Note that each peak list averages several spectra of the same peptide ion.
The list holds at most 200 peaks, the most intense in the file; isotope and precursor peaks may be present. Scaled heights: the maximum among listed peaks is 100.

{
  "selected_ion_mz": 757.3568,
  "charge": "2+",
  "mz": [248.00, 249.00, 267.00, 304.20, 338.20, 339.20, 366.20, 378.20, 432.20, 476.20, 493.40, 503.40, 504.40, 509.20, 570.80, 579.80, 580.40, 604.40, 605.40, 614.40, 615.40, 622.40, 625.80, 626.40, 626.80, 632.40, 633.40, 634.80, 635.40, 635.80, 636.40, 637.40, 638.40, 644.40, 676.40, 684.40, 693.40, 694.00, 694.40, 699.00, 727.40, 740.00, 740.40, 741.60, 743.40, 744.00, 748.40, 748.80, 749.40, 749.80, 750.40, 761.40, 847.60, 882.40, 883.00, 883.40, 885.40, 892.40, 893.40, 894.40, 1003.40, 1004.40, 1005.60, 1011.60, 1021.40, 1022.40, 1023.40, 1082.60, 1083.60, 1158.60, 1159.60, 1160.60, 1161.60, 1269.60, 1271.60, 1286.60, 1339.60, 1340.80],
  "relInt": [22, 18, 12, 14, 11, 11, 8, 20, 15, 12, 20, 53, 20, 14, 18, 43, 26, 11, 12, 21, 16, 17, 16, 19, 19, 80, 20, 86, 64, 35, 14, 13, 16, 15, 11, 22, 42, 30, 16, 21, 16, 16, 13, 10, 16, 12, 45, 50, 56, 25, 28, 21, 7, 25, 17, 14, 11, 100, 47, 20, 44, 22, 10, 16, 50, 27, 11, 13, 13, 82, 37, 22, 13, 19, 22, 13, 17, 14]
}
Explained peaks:
304.20 → y2
432.20 → y3
503.40 → y4
632.40 → y5
761.40 → y6
892.40 → y7
1021.40 → y8
1158.60 → y9
579.80 → y9 2+
1286.60 → y10
693.40 → y11 2+
493.40 → b4
622.40 → b5
882.40 → b7
1011.60 → b8
1082.60 → b9
1339.60 → b11
614.40 → y5-H2O
743.40 → y6-H2O
1269.60 → y10-NH3
338.20 → b3-H2O
339.20 → b3-NH3
476.20 → b4-NH3
604.40 → b5-H2O
605.40 → b5-NH3
748.80 → precursor-H2O 2+
504.40 → y4 M+1
633.40 → y5 M+1
893.40 → y7 M+1
1022.40 → y8 M+1
1159.60 → y9 M+1
Peptide: KVQHEMEEAQER
P(correct): 0.99
Modified residues: none; Molecular formula: C61H100N20O23S; Theoretical neutral mass: 1512.6991 Da; Intensity explained: 48%; Cleavages seen: 11 of 11

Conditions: Sample organism: Danio rerio. Ion dissociation was performed by CID. Fragments were measured at unit resolution, so match them within 0.5 m/z.